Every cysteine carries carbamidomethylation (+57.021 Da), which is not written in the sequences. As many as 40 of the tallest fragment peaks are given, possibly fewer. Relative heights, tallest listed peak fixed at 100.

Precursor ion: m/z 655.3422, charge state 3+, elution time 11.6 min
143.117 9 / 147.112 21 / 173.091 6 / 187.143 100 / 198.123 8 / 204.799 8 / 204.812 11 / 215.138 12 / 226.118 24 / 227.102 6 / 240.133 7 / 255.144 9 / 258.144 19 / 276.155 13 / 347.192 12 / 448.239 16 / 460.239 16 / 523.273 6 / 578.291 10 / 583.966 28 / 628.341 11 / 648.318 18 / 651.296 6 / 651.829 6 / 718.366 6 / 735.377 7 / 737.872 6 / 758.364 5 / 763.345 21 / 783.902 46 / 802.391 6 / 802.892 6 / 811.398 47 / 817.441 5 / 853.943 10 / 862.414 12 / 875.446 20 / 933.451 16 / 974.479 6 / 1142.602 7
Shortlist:
  ATPQPPETPEVTQKPSEK - fairly high
Chemical formula: C85H138N22O31
Calculated mass: 1962.9898 Da
Precursor error: +7.6 ppm
Share of listed intensity explained: 25%
Backbone bonds with an ion: 9 of 17
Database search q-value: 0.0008
Protein match: Cardiomyopathy-associated protein 5 (Cmya5, Q70KF4)
Residues: 1938-1955
Taxon: Mus musculus
Neutral mass: 1963.005 Da
Residues the ladder does not order: A1-T2, P3-Q4, P6-T8, E10-V11, T12-K14, P15-S16
Interpreted peaks: y14^2 at 783.902, y1 at 147.112, y2-18 at 258.144, y4 at 460.239, y2 at 276.155, y13^2 at 735.377, y10 at 1142.602, y9^2 at 523.273, b2 at 173.091, internal-PPETPE at 651.296, y7 at 817.441

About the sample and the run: The sample was sourced from Mus musculus. Conditions of this sample: genotype: wild type; treatment: anti-MCCA antibody pull-down. The protease used was trypsin. Data were collected with HCD fragmentation on Q Exactive.